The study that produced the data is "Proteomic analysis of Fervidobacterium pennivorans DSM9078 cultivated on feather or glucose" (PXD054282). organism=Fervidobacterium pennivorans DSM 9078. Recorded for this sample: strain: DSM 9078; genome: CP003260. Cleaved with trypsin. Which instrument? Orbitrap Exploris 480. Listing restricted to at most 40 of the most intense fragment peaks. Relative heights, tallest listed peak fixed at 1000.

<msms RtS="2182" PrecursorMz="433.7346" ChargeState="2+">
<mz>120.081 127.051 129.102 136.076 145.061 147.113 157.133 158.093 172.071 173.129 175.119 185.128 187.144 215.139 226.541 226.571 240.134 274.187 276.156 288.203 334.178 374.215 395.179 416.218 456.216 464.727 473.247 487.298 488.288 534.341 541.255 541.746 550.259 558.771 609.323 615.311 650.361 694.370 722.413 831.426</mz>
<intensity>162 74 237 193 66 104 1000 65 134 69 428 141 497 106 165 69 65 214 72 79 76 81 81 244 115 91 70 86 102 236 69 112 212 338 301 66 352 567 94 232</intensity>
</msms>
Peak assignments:
147.113: y(1) +K
276.156: y(2) +E
609.323: y(5) +GYL
722.413: y(6) +L
145.061: b(2) +GS
129.102: y(1)-18
127.051: b(2)-18
240.134: b(3)-18
136.076: Imm-Y
Peptide candidates:
#1 GSLGYLEK (65%)
Precursor neutral mass: 865.455 Da